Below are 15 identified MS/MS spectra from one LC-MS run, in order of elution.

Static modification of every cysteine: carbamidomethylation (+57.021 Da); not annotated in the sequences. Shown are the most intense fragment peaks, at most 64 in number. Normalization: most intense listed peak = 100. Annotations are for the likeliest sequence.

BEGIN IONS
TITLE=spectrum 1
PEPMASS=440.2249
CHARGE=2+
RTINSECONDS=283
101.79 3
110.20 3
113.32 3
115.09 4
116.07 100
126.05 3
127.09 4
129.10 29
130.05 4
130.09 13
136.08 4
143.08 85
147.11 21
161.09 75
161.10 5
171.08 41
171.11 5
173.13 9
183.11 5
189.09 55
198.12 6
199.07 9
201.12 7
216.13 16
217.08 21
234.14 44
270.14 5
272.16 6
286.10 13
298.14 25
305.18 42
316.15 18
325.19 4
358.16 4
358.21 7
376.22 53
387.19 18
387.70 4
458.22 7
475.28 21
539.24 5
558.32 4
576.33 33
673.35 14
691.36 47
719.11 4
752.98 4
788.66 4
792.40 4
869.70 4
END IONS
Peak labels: 147.11 -> y1 +K, 234.14 -> y2 +S, 305.18 -> y3 +A, 376.22 -> y4 +A, 475.28 -> y5 +V, 576.33 -> y6 +T, 691.36 -> y7 +D, 792.40 -> y8 +T, 189.09 -> b2 +ST, 129.10 -> y1-H2O, 130.09 -> y1-NH3, 216.13 -> y2-H2O, 358.21 -> y4-H2O, 558.32 -> y6-H2O, 673.35 -> y7-H2O, 387.70 -> y8-H2O^2+, 171.08 -> b2-H2O, 286.10 -> b3-H2O, 161.09 -> a2, 115.09 -> int AA-CO, 143.08 -> int AA, 171.11 -> int VA, 173.13 -> int TV-CO, 183.11 -> int TV-H2O, 199.07 -> int TD-H2O, 201.12 -> int TV, 217.08 -> int TD, 272.16 -> int TVA, 298.14 -> int DTV-H2O, 316.15 -> int DTV, 387.19 -> int DTVA
Putative peptide: STDTVAASK 99%
Molecular formula: C35H62N10O16
Calculated mass: 878.4345 Da
Mass error: +0.8 ppm
Bond coverage: 8 of 8
Residues the ladder does not order: none

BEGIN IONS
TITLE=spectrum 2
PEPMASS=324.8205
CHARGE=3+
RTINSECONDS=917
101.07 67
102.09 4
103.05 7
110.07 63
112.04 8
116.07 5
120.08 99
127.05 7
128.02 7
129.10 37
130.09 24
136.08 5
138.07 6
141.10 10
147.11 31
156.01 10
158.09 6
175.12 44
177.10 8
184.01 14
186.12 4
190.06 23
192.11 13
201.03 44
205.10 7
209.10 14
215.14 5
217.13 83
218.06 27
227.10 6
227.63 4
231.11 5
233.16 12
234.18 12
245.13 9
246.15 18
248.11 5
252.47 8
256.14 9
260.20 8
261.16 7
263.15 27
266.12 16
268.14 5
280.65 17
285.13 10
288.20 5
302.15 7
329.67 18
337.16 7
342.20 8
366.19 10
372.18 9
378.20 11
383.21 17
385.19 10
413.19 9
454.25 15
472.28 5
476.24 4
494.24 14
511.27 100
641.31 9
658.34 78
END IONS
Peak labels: 175.12 -> y1 +R, 246.15 -> y2 +A, 383.21 -> y3 +H, 192.11 -> y3^2+, 454.25 -> y4 +A, 227.63 -> y4^2+, 511.27 -> y5 +G, 256.14 -> y5^2+, 658.34 -> y6 +F, 329.67 -> y6^2+, 378.20 -> y7^2+ +P, 252.47 -> y7^3+, 218.06 -> b2 +GC, 158.09 -> y1-NH3, 366.19 -> y3-NH3, 494.24 -> y5-NH3, 641.31 -> y6-NH3, 190.06 -> a2, 177.10 -> int FG-CO, 205.10 -> int FG, 209.10 -> int AH, 217.13 -> int PF-CO, 245.13 -> int PF, 266.12 -> int GAH, 302.15 -> int PFG, 337.16 -> int GAHA, 413.19 -> int FGAH, 110.07 -> imm. H, 120.08 -> imm. F
Putative peptide: GCPFGAHAR 99%
Molecular formula: C41H61N15O11S
Calculated mass: 971.4396 Da
Mass error: +0.1 ppm
Bond coverage: 7 of 8
Residues the ladder does not order: G1-C2

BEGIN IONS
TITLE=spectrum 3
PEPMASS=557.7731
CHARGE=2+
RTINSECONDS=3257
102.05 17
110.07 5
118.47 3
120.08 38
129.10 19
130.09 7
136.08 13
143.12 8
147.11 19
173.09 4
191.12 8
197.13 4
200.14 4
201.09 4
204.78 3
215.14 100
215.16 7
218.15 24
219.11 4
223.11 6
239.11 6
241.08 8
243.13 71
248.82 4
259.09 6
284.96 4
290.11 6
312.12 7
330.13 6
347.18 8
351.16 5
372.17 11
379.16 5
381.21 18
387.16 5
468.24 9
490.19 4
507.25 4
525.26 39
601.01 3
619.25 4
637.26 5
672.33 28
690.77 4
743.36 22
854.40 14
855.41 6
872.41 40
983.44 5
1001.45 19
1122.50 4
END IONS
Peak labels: 147.11 -> y1 +K, 218.15 -> y2 +A, 381.21 -> y3 +Y, 468.24 -> y4 +S, 525.26 -> y5 +G, 672.33 -> y6 +F, 743.36 -> y7 +A, 872.41 -> y8 +E, 1001.45 -> y9 +E, 243.13 -> b2 +IE, 372.17 -> b3 +E, 129.10 -> y1-H2O, 130.09 -> y1-NH3, 200.14 -> y2-H2O, 507.25 -> y5-H2O, 854.40 -> y8-H2O, 983.44 -> y9-H2O, 215.14 -> a2, 173.09 -> int EA-CO, 191.12 -> int AF-CO, 201.09 -> int EA, 219.11 -> int AF, 241.08 -> int EE-H2O, 259.09 -> int EE, 379.16 -> int GSYA, 102.05 -> imm. E, 120.08 -> imm. F, 136.08 -> imm. Y
Putative peptide: IEEAFGSYAK 99%
Molecular formula: C51H75N11O17
Calculated mass: 1113.5342 Da
Mass error: -2.3 ppm
Bond coverage: 9 of 9
Residues the ladder does not order: none

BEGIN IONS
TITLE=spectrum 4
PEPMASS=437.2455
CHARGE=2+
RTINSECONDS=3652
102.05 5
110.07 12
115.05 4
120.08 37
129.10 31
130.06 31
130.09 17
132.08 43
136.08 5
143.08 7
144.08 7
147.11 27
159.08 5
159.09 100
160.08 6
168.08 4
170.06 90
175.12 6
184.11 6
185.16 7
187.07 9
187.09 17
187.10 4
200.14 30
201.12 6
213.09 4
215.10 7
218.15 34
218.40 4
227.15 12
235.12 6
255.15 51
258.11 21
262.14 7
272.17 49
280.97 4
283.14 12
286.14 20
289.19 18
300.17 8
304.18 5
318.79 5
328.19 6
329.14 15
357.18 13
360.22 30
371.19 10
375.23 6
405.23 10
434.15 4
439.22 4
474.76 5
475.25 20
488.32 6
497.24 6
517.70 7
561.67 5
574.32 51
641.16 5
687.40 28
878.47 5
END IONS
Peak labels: 147.11 -> y1 +K, 218.15 -> y2 +A, 289.19 -> y3 +A, 360.22 -> y4 +A, 475.25 -> y5 +D, 574.32 -> y6 +V, 687.40 -> y7 +L, 300.17 -> b2 +WL, 129.10 -> y1-H2O, 130.09 -> y1-NH3, 201.12 -> y2-NH3, 272.17 -> a2, 258.11 -> int DAA, 286.14 -> int VDA, 328.19 -> int LVD, 329.14 -> int DAAA, 357.18 -> int VDAA, 159.09 -> imm. W
Putative peptide: WLVDAAAK 99%
Molecular formula: C41H64N10O11
Calculated mass: 872.4756 Da
Mass error: +1.0 ppm
Bond coverage: 7 of 7
Residues the ladder does not order: none

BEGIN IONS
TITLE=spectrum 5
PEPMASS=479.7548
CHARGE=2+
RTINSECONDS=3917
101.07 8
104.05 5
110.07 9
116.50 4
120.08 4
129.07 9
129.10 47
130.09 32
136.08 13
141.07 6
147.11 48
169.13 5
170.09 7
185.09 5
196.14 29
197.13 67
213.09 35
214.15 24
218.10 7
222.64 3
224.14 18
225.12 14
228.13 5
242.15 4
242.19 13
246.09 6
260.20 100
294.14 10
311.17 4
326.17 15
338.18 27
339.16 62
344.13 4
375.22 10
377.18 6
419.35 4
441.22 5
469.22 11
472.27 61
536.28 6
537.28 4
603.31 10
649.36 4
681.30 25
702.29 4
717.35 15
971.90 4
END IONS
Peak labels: 147.11 -> y1 +K, 260.20 -> y2 +L, 375.22 -> y3 +D, 472.27 -> y4 +P, 603.31 -> y5 +M, 717.35 -> y6 +N, 242.15 -> b2 +QL, 129.10 -> y1-H2O, 130.09 -> y1-NH3, 242.19 -> y2-H2O, 224.14 -> b2-H2O, 225.12 -> b2-NH3, 338.18 -> b3-H2O, 339.16 -> b3-NH3, 469.22 -> b4-H2O, 681.30 -> b6-H2O, 101.07 -> a1, 214.15 -> a2, 185.09 -> int PD-CO, 213.09 -> int PD, 218.10 -> int NM-CO, 228.13 -> int LN, 246.09 -> int NM, 326.17 -> int PDL, 344.13 -> int MPD, 104.05 -> imm. M
Putative peptide: QLNMPDLK 99%
Molecular formula: C41H71N11O13S
Calculated mass: 957.4954 Da
Mass error: -0.3 ppm
Bond coverage: 6 of 7
Residues the ladder does not order: Q1-L2

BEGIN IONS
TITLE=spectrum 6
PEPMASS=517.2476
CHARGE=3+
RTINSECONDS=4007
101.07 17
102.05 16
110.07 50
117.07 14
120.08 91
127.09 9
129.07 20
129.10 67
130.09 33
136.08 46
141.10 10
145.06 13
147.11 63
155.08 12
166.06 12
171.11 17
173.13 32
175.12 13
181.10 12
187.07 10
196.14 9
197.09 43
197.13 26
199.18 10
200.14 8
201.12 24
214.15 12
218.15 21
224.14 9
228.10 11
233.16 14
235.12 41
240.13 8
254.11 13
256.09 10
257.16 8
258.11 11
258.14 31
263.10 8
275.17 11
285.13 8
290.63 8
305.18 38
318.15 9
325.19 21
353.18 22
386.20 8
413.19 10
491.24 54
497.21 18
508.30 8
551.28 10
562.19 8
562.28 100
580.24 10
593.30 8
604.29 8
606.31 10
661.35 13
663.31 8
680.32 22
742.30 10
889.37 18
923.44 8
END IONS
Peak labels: 147.11 -> y1 +K, 218.15 -> y2 +A, 305.18 -> y3 +S, 491.24 -> y5 +GE, 562.28 -> y6 +A, 661.35 -> y7 +V, 923.44 -> y9 +DF, 604.29 -> y11^2+ +HF, 145.06 -> b2 +GS, 742.30 -> b7, 889.37 -> b8 +F, 129.10 -> y1-H2O, 130.09 -> y1-NH3, 200.14 -> y2-H2O, 201.12 -> y2-NH3, 228.10 -> b3-H2O, 117.07 -> a2, 101.07 -> int AG-CO, 129.07 -> int AG, 171.11 -> int VA, 187.07 -> int GE, 235.12 -> int PH, 258.11 -> int AGE, 263.10 -> int FD, 285.13 -> int HF, 497.21 -> int PHFD, 102.05 -> imm. E, 110.07 -> imm. H, 120.08 -> imm. F
Putative peptide: GSTPHFDFVAGESAK 99%
Molecular formula: C69H100N18O23
Calculated mass: 1548.7209 Da
Mass error: +0.1 ppm
Bond coverage: 10 of 14
Residues the ladder does not order: G1-S2, T3-P4, H5-F6, G11-E12

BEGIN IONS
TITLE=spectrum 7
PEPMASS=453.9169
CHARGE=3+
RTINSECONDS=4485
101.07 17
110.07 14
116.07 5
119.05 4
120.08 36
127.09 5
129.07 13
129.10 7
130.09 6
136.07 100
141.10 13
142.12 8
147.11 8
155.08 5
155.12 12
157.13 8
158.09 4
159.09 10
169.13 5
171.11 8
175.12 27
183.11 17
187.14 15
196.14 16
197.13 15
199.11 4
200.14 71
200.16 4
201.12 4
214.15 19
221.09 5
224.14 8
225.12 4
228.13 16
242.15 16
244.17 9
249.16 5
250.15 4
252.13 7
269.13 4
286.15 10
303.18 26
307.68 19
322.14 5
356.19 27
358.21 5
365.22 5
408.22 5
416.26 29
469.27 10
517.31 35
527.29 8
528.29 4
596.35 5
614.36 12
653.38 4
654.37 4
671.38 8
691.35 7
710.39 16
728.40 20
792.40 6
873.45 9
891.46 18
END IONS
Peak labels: 175.12 -> y1 +R, 303.18 -> y2 +Q, 416.26 -> y3 +I, 517.31 -> y4 +T, 614.36 -> y5 +P, 307.68 -> y5^2+, 671.38 -> y6 +G, 728.40 -> y7 +G, 891.46 -> y8 +Y, 228.13 -> b2 +NI, 356.19 -> b3 +Q, 469.27 -> b4 +I, 158.09 -> y1-NH3, 286.15 -> y2-NH3, 250.15 -> y4-H2O^2+, 596.35 -> y5-H2O, 710.39 -> y7-H2O, 873.45 -> y8-H2O, 200.14 -> a2, 127.09 -> int GP-CO, 155.08 -> int GP, 171.11 -> int PT-CO, 199.11 -> int PT, 214.15 -> int IQ-CO, 221.09 -> int YG, 242.15 -> int IQ, 101.07 -> imm. Q, 136.07 -> imm. Y
Putative peptide: NIQIYGGPTIQR 99%
Molecular formula: C60H98N18O18
Calculated mass: 1358.7306 Da
Mass error: -1.3 ppm
Bond coverage: 10 of 11
Residues the ladder does not order: N1-I2

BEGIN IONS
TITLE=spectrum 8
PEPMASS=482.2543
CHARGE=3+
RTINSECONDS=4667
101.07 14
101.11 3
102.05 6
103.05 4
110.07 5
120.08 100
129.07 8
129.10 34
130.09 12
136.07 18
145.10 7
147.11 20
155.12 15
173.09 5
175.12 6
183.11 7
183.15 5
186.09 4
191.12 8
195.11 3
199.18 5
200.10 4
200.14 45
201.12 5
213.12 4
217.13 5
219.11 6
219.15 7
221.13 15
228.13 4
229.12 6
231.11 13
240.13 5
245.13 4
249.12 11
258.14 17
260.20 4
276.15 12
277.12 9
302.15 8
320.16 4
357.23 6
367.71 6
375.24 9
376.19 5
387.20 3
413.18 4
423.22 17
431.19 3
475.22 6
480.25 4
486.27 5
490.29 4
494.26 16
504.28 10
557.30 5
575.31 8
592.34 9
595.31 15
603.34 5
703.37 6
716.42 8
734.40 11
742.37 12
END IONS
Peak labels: 147.11 -> y1 +K, 276.15 -> y2 +E, 423.22 -> y3 +F, 494.26 -> y4 +A, 595.31 -> y5 +T, 742.37 -> y6 +F, 375.24 -> b3 +KFV, 504.28 -> b4 +E, 575.31 -> b5 +A, 703.37 -> b6 +Q, 129.10 -> y1-H2O, 130.09 -> y1-NH3, 258.14 -> y2-H2O, 357.23 -> b3-H2O, 486.27 -> b4-H2O, 557.30 -> b5-H2O, 101.11 -> a1, 145.10 -> int TA-CO, 173.09 -> int TA, 191.12 -> int AF-CO, 200.10 -> int AQ, 201.12 -> int VE-CO, 219.11 -> int AF, 221.13 -> int FT-CO, 229.12 -> int VE, 231.11 -> int FT-H2O, 249.12 -> int FT, 277.12 -> int FE, 302.15 -> int FTA-H2O, 320.16 -> int FTA, 376.19 -> int FVE, 101.07 -> imm. Q, 102.05 -> imm. E, 120.08 -> imm. F
Putative peptide: KFVEAQFTAFEK 99%
Molecular formula: C69H101N15O19
Calculated mass: 1443.7398 Da
Mass error: +0.9 ppm
Bond coverage: 9 of 11
Protein: glucan 1,3-beta-glucosidase (DASC09_005440, A0AAV5QES0)
Residues the ladder does not order: K1-V3

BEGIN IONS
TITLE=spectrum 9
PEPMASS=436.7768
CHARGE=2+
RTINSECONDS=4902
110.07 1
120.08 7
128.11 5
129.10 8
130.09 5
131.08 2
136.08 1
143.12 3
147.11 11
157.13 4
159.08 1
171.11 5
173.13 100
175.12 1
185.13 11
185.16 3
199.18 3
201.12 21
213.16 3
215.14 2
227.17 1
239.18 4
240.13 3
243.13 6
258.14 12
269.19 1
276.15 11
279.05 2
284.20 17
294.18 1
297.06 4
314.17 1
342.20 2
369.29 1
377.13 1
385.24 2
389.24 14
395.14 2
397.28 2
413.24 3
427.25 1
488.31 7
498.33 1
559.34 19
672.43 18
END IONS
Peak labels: 147.11 -> y1 +K, 276.15 -> y2 +E, 389.24 -> y3 +L, 488.31 -> y4 +V, 559.34 -> y5 +A, 672.43 -> y6 +I, 201.12 -> b2 +SL, 385.24 -> b4 +IA, 129.10 -> y1-H2O, 130.09 -> y1-NH3, 258.14 -> y2-H2O, 173.13 -> a2, 143.12 -> int AV-CO, 157.13 -> int IA-CO, 171.11 -> int AV, 185.13 -> int IA, 185.16 -> int VL-CO, 199.18 -> int LI-CO, 213.16 -> int VL, 215.14 -> int LE-CO, 227.17 -> int LI, 243.13 -> int LE, 284.20 -> int IAV, 342.20 -> int VLE, 397.28 -> int LIAV, 413.24 -> int AVLE
Putative peptide: SLIAVLEK 99%
Molecular formula: C40H73N9O12
Calculated mass: 871.5379 Da
Mass error: +1.3 ppm
Bond coverage: 6 of 7
Residues the ladder does not order: S1-L2

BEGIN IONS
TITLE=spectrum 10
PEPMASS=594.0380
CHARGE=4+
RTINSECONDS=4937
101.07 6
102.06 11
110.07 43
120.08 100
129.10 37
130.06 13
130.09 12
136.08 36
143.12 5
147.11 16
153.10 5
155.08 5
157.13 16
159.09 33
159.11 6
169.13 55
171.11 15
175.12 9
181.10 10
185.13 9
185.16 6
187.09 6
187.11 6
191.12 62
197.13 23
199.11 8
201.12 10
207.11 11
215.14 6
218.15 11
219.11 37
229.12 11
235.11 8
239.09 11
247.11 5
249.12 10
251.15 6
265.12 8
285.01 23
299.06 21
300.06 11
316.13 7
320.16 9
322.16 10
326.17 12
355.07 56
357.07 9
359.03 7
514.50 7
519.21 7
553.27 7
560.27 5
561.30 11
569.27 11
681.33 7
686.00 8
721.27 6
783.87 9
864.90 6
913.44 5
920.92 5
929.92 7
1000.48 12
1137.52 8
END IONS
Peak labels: 147.11 -> y1 +K, 218.15 -> y2 +A, 561.30 -> y5 +SQQ, 913.44 -> y8 +NTH, 1000.48 -> y9 +S, 1137.52 -> y10 +H, 569.27 -> y10^2+, 864.90 -> y14^2+, 219.11 -> b2 +AF, 320.16 -> b3 +T, 129.10 -> y1-H2O, 130.09 -> y1-NH3, 201.12 -> y2-NH3, 681.33 -> y6-NH3, 560.27 -> y10-H2O^2+, 920.92 -> y15-NH3^2+, 191.12 -> a2, 169.13 -> int PV-CO, 171.11 -> int TP-CO, 181.10 -> int TP-H2O, 197.13 -> int PV, 199.11 -> int TP, 229.12 -> int VE, 249.12 -> int FT, 251.15 -> int IH, 316.13 -> int WE, 326.17 -> int PVE, 101.07 -> imm. Q, 102.06 -> imm. E, 110.07 -> imm. H, 120.08 -> imm. F, 136.08 -> imm. Y, 159.09 -> imm. W
Putative peptide: AFTPVEYWEIHSNTHSQQAK 90%
Molecular formula: C107H153N29O33
Calculated mass: 2372.1186 Da
Mass error: +1.8 ppm
Bond coverage: 9 of 19
Residues the ladder does not order: A1-F2, P4-E6, Y7-I10, N13-H15, S16-Q18

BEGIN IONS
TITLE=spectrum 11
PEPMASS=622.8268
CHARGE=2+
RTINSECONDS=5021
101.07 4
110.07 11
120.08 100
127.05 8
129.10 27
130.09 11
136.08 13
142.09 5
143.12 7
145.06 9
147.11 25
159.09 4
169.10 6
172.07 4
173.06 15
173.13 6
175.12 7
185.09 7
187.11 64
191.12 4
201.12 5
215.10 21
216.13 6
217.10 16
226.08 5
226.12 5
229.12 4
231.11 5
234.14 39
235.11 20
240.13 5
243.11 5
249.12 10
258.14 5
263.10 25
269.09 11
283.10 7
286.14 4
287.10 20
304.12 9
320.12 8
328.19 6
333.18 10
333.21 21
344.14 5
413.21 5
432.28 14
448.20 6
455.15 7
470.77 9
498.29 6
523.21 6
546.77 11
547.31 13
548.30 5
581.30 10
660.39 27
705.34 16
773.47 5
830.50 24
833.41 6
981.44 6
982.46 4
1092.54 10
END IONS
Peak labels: 147.11 -> y1 +K, 234.14 -> y2 +S, 333.21 -> y3 +V, 432.28 -> y4 +V, 660.39 -> y6 +LD, 773.47 -> y7 +L, 830.50 -> y8 +G, 173.06 -> b2 +DG, 287.10 -> b3 +N, 129.10 -> y1-H2O, 130.09 -> y1-NH3, 216.13 -> y2-H2O, 470.77 -> y9-H2O^2+, 269.09 -> b3-H2O, 455.15 -> b5-NH3, 145.06 -> a2, 328.19 -> int LDV, 413.21 -> int NQGL, 101.07 -> imm. Q
Putative peptide: DGNQGLLDVVSK 99%
Molecular formula: C52H89N15O20
Calculated mass: 1243.6408 Da
Mass error: -1.4 ppm
Bond coverage: 9 of 11
Residues the ladder does not order: D1-G2, L7-D8

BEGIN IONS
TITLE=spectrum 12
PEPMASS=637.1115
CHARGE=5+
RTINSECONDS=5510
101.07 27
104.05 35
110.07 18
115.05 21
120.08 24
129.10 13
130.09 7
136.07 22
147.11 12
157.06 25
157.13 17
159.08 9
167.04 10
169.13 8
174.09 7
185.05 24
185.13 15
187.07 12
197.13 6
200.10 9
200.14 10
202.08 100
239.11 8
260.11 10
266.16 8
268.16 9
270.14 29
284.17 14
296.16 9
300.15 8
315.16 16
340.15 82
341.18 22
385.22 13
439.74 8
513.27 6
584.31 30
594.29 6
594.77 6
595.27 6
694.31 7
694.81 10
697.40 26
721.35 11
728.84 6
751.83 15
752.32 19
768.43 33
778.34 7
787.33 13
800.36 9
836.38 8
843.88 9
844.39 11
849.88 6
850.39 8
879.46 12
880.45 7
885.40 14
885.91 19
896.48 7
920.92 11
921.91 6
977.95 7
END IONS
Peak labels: 147.11 -> y1 +K, 284.17 -> y2 +H, 385.22 -> y3 +T, 513.27 -> y4 +Q, 584.31 -> y5 +A, 697.40 -> y6 +L, 768.43 -> y7 +A, 896.48 -> y8 +Q, 202.08 -> b2 +SN, 315.16 -> b3 +L, 129.10 -> y1-H2O, 130.09 -> y1-NH3, 266.16 -> y2-H2O, 879.46 -> y8-NH3, 439.74 -> y8-H2O^2+, 185.05 -> b2-NH3, 778.34 -> b14-NH3^2+, 174.09 -> a2, 268.16 -> int PVA, 300.15 -> int LAD, 101.07 -> imm. Q, 104.05 -> imm. M, 110.07 -> imm. H, 120.08 -> imm. F
Putative peptide: SNLADAQTETTHRFEADPVAMQALAQTHK 90%
Molecular formula: C134H213N41O47S
Calculated mass: 3180.5258 Da
Mass error: -1.5 ppm
Bond coverage: 10 of 28
Residues the ladder does not order: S1-N2, A4-M21

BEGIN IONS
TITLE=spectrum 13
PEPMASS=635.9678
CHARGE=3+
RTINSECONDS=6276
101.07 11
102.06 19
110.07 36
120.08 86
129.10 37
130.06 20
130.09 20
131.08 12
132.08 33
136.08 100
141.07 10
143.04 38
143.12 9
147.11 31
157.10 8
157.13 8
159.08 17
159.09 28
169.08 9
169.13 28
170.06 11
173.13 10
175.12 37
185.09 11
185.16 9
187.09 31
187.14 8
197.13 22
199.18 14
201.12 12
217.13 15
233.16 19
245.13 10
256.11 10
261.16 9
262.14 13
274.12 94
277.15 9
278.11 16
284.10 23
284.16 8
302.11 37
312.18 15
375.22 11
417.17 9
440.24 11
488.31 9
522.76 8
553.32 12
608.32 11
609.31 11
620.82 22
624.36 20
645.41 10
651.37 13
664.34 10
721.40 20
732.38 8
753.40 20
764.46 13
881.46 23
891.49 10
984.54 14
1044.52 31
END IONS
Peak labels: 175.12 -> y1 +R, 312.18 -> y2 +H, 440.24 -> y3 +Q, 553.32 -> y4 +L, 624.36 -> y5 +A, 753.40 -> y6 +E, 881.46 -> y7 +Q, 1044.52 -> y8 +Y, 522.76 -> y8^2+, 620.82 -> y10^2+ +PV, 664.34 -> y11^2+ +S, 302.11 -> b2 +DW, 284.10 -> b2-H2O, 274.12 -> a2, 157.10 -> int SP-CO, 169.13 -> int PV-CO, 185.09 -> int SP, 197.13 -> int PV, 278.11 -> int YN, 284.16 -> int SPV, 101.07 -> imm. Q, 102.06 -> imm. E, 110.07 -> imm. H, 136.08 -> imm. Y, 159.09 -> imm. W
Putative peptide: DWYNSPVYQEALQHR 99%
Molecular formula: C86H120N24O26
Calculated mass: 1904.8806 Da
Mass error: +0.5 ppm
Bond coverage: 11 of 14
Residues the ladder does not order: D1-W2, Y3-N4, P6-V7

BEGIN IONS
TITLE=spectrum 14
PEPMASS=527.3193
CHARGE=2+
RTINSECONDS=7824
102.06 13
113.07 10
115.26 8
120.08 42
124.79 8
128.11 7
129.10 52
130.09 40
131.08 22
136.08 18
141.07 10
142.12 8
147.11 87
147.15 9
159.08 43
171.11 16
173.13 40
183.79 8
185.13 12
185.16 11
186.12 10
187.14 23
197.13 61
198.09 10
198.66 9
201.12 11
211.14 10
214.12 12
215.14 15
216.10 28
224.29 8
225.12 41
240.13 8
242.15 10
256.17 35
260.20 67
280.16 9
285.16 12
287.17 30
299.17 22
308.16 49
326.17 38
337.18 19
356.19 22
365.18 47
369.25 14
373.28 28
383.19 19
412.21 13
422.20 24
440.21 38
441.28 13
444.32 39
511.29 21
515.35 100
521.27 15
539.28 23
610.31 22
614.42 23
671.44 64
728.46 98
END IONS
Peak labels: 147.11 -> y1 +K, 260.20 -> y2 +L, 373.28 -> y3 +L, 444.32 -> y4 +A, 515.35 -> y5 +A, 614.42 -> y6 +V, 671.44 -> y7 +G, 728.46 -> y8 +G, 225.12 -> b2 +(pyro)-QL, 326.17 -> b3 +T, 383.19 -> b4 +G, 440.21 -> b5 +G, 539.28 -> b6 +V, 610.31 -> b7 +A, 129.10 -> y1-H2O, 130.09 -> y1-NH3, 308.16 -> b3-H2O, 365.18 -> b4-H2O, 422.20 -> b5-H2O, 521.27 -> b6-H2O, 197.13 -> a2, 511.29 -> a6, 131.08 -> int TG-CO, 141.07 -> int TG-H2O, 159.08 -> int TG, 171.11 -> int VA, 185.13 -> int AL, 187.14 -> int LT-CO, 198.09 -> int TGG-H2O, 214.12 -> int GGV, 215.14 -> int LT, 216.10 -> int TGG, 242.15 -> int VAA, 256.17 -> int AAL, 285.16 -> int GGVA, 299.17 -> int GVAA, 369.25 -> int AALL
Putative peptide: (pyro)-QLTGGVAALLK 99%
Molecular formula: C48H84N12O14
Calculated mass: 1052.6230 Da
Mass error: +1.0 ppm
Bond coverage: 9 of 10
Residues the ladder does not order: Q1-L2

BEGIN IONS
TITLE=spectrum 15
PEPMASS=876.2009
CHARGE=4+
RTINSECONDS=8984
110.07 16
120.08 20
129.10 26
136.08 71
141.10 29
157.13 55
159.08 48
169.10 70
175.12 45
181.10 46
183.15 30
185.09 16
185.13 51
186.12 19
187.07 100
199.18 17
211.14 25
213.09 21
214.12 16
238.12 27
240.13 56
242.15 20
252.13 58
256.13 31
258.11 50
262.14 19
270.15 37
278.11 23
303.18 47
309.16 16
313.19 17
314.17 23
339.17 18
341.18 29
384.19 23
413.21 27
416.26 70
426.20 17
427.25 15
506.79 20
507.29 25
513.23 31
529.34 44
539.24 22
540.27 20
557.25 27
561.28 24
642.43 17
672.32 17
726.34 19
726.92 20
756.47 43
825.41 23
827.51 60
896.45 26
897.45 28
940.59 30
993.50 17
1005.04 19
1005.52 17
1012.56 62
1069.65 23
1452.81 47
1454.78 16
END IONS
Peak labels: 175.12 -> y1 +R, 303.18 -> y2 +Q, 416.26 -> y3 +I, 529.34 -> y4 +L, 642.43 -> y5 +L, 756.47 -> y6 +N, 827.51 -> y7 +A, 940.59 -> y8 +I, 1452.81 -> y13, 726.92 -> y13^2+, 1005.04 -> y19^2+, 187.07 -> b2 +DA, 258.11 -> b3 +A, 426.20 -> b5 +PA, 513.23 -> b6 +S, 159.08 -> a2, 238.12 -> int PAS-H2O, 240.13 -> int AAP, 252.13 -> int TPA-H2O, 256.13 -> int PAS, 270.15 -> int TPA, 341.18 -> int APTA, 384.19 -> int PSAQ, 540.27 -> int PASNVA, 557.25 -> int PAASTE
Putative peptide: DAAPASTPASNVAPTAAPAASTEPSAQEIANLLIQR 90%
Molecular formula: C149H245N43O54
Calculated mass: 3500.7747 Da
Mass error: -0.1 ppm
Bond coverage: 14 of 35
Residues the ladder does not order: D1-A2, P4-A5, T7-A17, P18-E23, P24-E28
Probably co-isolated: AIELLGHMQGGYNVEPLIQALDDK, 3+, precursor 875.45. Ions: 185.13 -> b2, 262.14 -> y2, 314.17 -> b3, 427.25 -> b4, 561.28 -> y5, 1012.56 -> y9

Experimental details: Protease for the digest: trypsin. How were the spectra acquired? On Q Exactive, using HCD.